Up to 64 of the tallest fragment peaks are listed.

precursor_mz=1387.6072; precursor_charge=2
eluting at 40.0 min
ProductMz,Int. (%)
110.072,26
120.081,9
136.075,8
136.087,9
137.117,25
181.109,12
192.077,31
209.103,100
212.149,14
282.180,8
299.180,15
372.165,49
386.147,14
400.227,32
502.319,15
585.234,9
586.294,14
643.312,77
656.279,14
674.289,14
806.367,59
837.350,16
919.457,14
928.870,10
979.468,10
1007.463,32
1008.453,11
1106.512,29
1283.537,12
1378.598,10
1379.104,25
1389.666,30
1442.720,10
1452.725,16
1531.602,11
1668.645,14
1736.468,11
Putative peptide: AHYGSSAYGLVHC(+57.02)C(+57.02)YEIYGGETSGK(+8.01) (high, 99%)
Modifications: carbamidomethylation on C13, carbamidomethylation on C14 and a heavy SILAC label on K25 | Formula: C114[13C]6H172N30[15N]2O40S2 | Calculated mass: 2773.1992 Da | Precursor mass error: +0.2 ppm | Cleavages seen: 14 of 24 | Protein match: DNA-directed RNA polymerase I subunit RPA1 (POLR1A, O95602) | Precursor neutral mass: 2773.200 Da | Stretches of unproven order: A1-H2, G4-A7, G9-L10, C13-E16, G20-E21, G24-K25
Ion assignments: 209.103 is b2, 643.312 is y7, 806.367 is y8, 372.165 is b3, 1007.463 is b10, 400.227 is y4, 1106.512 is b11, 110.072 is imm. H, 1379.104 is p-NH3^2+, 137.117 is y1-H2O, 837.350 is b8, 299.180 is y3, 212.149 is y2, 586.294 is y6, 656.279 is b7-H2O, 919.457 is y9, 674.289 is b7, 1283.537 is y23^2+, 181.109 is a2, 1531.602 is y13, 1378.598 is p-H2O^2+, 585.234 is b6-H2O, 136.075 is imm. Y

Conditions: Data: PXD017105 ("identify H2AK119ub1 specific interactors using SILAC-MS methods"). The sample was obtained from Homo sapiens. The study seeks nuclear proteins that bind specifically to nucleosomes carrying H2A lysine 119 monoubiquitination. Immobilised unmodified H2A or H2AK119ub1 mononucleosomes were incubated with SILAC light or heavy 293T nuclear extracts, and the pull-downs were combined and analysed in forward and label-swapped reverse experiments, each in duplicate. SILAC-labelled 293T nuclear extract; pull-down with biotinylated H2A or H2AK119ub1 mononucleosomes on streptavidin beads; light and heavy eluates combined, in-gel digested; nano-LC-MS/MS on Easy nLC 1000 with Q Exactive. The sample: strain: HEK293T; material: nuclear extract pull-down; extract: mononucleosome pull-down, in-gel digest; bait: H2AK119ub1 mononucleosome and unmodified H2A mononucleosome mixed. The proteins were cleaved with trypsin. Setup: Q Exactive, HCD.